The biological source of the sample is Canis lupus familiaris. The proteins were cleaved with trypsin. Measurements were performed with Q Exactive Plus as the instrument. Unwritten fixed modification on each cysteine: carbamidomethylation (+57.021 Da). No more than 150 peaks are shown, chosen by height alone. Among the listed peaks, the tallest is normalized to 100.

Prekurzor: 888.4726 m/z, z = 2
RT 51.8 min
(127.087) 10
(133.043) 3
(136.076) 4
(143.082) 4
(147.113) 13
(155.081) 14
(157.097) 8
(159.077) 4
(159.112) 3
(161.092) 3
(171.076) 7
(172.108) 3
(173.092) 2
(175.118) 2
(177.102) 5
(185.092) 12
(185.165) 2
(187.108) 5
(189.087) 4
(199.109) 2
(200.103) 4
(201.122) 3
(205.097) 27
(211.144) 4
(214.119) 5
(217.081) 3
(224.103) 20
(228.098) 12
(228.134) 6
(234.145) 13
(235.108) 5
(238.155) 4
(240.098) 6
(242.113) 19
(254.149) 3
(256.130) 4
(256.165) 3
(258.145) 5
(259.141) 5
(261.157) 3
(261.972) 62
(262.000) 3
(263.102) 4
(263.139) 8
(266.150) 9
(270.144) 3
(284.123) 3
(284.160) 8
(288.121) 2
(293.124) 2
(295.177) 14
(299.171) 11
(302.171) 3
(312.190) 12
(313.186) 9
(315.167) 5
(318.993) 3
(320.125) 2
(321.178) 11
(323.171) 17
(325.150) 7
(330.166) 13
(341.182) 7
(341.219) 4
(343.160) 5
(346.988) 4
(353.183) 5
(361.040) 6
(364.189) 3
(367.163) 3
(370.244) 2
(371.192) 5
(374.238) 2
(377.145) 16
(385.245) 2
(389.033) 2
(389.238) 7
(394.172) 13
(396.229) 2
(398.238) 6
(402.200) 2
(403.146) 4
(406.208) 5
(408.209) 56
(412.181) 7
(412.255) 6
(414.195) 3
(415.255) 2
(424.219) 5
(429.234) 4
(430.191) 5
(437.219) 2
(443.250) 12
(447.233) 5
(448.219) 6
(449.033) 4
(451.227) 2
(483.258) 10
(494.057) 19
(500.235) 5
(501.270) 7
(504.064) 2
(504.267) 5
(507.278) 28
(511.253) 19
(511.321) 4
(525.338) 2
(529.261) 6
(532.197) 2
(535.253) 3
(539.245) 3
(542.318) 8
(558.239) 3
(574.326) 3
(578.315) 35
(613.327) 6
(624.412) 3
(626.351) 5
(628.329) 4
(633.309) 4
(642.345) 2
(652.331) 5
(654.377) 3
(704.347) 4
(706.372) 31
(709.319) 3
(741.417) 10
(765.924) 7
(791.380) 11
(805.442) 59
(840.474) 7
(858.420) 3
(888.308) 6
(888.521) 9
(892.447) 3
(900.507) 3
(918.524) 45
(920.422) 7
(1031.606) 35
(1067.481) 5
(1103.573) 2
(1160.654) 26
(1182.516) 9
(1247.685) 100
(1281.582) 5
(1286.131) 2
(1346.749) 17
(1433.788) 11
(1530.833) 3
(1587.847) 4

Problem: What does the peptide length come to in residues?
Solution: Length: 18 residues.

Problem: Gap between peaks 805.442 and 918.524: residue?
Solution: The interval measures 113.082 and matches leucine or isoleucine (L/I), residue mass 113.084.

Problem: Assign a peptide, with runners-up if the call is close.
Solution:
  STGPSVSELIVQAVSSSK: confident, 99%

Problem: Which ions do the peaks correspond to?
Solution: [(127.087, "int GP-CO"), (147.113, "y1"), (155.081, "int GP"), (157.097, "int PS-CO"), (159.077, "int TG"), (159.112, "int SV-CO"), (161.092, "a2"), (171.076, "b2-H2O"), (172.108, "int QA-CO"), (185.092, "int PS"), (187.108, "int SV"), (189.087, "b2"), (200.103, "int QA"), (217.081, "int SE"), (224.103, "int GPS-H2O"), (228.098, "b3-H2O"), (228.134, "int VQ"), (234.145, "y2"), (242.113, "int GPS"), (256.130, "int TGP"), (258.145, "int AVS"), (266.150, "int PSV-H2O"), (284.160, "int PSV"), (299.171, "int VQA"), (315.167, "a4"), (321.178, "y3"), (325.150, "b4-H2O"), (330.166, "int SEL"), (341.182, "int GPSV"), (341.219, "int IVQ"), (343.160, "b4"), (371.192, "int PSVS"), (398.238, "int VQAV"), (402.200, "a5"), (408.209, "y4"), (412.181, "b5-H2O"), (412.255, "int IVQA"), (429.234, "int VSEL"), (430.191, "b5"), (443.250, "int SELI"), (500.235, "int PSVSE"), (501.270, "a6"), (507.278, "y5"), (511.253, "b6-H2O"), (529.261, "b6"), (578.315, "y6"), (706.372, "y7"), (765.924, "y15^2"), (805.442, "y8"), (858.420, "b9"), (900.507, "y9-H2O"), (918.524, "y9"), (1031.606, "y10"), (1160.654, "y11"), (1247.685, "y12"), (1346.749, "y13"), (1433.788, "y14"), (1530.833, "y15"), (1587.847, "y16")]

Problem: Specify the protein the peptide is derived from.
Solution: H1.1 linker histone, cluster member (H1-1, A0A8I3Q6R5), residues 38 to 55.

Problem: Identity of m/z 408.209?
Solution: The signal at m/z 408.209 is annotated y4: the last 4 residues (SSSK), charge 1+.

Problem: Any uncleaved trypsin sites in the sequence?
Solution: None present.